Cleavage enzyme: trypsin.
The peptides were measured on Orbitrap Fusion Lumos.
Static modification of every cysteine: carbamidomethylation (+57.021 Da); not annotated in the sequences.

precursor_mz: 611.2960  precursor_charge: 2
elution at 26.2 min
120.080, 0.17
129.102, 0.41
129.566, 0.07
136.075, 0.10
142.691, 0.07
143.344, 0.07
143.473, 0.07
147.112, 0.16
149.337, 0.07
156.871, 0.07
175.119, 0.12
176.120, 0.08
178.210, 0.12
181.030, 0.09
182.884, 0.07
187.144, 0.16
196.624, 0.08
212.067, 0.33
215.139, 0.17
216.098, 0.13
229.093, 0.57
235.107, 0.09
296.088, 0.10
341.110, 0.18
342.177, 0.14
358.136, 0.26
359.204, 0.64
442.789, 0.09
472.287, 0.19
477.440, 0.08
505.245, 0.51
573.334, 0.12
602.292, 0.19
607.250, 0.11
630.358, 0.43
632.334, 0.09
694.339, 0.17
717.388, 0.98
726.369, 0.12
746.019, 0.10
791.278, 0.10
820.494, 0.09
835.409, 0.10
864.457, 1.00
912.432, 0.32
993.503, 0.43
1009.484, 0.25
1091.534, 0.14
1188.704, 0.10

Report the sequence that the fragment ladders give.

Precursor record: m/z 611.2960 | charge 2+ | neutral mass 1220.577 Da.

y series, reading in from the C-terminus, initial value water plus a proton (19.018):
y1 175.119: +156.101 = R
y3 359.204: +184.085 = a gap that may be P + S (this step gives no order)
y4 472.287: +113.083 = L/I
y5 573.334: +101.047 = T
y6 630.358: +57.024 = G
y7 717.388: +87.030 = S
y8 864.457: +147.069 = F
y9 993.503: +129.046 = E
MH+ - last y ion: 228.08 = a gap that may be M + P, or N + N (this step gives no order)

In the b series, reading runs from the N-terminus and begins at a proton (1.007):
b2 229.093: +228.086 = a gap that may be M + P, or N + N (this step gives no order)
b3 358.136: +129.043 = E

The steps fix [gap 228.086]EFSGTL[gap 184.085]R, where a mass stands for residues that they leave open. L = Leu or Ile.

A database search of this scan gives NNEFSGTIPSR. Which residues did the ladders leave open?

Gap 228.086 -> NN (228.086)
Gap 184.085 -> PS (184.085)
Calculated mass 1220.579 Da; observed 1220.577 Da.

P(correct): 99%
Matched peaks: y8 = 864.457; y7 = 717.388; y3 = 359.204; b2 = 229.093; y9 = 993.503; y6 = 630.358; b2-NH3 = 212.067; b3 = 358.136; y4 = 472.287; parent-H2O²⁺ = 602.292; b3-NH3 = 341.110; int TI = 215.139; F immonium = 120.080; int TI-CO = 187.144; y3-NH3 = 342.177; y5 = 573.334; y1 = 175.119; int FS = 235.107